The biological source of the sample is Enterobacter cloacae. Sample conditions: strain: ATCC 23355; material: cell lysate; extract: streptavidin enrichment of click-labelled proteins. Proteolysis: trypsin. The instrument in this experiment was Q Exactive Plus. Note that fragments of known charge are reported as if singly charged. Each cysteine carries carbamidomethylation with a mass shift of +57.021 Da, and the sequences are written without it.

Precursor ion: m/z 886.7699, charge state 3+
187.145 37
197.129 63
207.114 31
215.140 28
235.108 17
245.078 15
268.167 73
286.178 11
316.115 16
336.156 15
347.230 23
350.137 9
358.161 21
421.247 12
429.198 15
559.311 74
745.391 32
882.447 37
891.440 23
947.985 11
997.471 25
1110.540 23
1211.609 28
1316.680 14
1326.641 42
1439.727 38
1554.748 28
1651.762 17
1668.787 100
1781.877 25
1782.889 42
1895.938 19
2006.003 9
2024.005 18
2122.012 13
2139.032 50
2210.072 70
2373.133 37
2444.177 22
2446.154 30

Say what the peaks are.
y14 (1668.79); y5 (559.31); b3-H2O (268.17); y19 (2210.07); b2-H2O (197.13); y18 (2139.03); y15 M+1 (1782.89); y11 (1326.64); y12 (1439.73); y20 (2373.13); y7 (882.45); a2 (187.15); y6 (745.39); internal AY-CO (207.11); b2 (215.14); y13 (1554.75); y10 (1211.61); y8 (997.47); y15 (1781.88); y15++ (891.44); y3 (347.23); y21 (2444.18); internal DEL (358.16); y17 (2024.01); internal AY (235.11); y14-NH3 (1651.76); internal ADE (316.12); internal DE (245.08); internal ADEL (429.20); internal TAY (336.16); y18-NH3 (2122.01); y16++ (947.99); b3 (286.18); internal YAD (350.14); y17-H2O (2006.00)

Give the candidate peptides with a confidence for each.
ITAYADELLNDLDTLDHWPDTVK 99%

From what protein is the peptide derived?
Leucine--tRNA ligase (leuS, A0A3R9AKT4), residues 203 to 225.

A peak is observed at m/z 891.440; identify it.
The peak at m/z 891.440 is assigned to y15++, which represents the last 15 residues (LNDLDTLDHWPDTVK), charge 2+.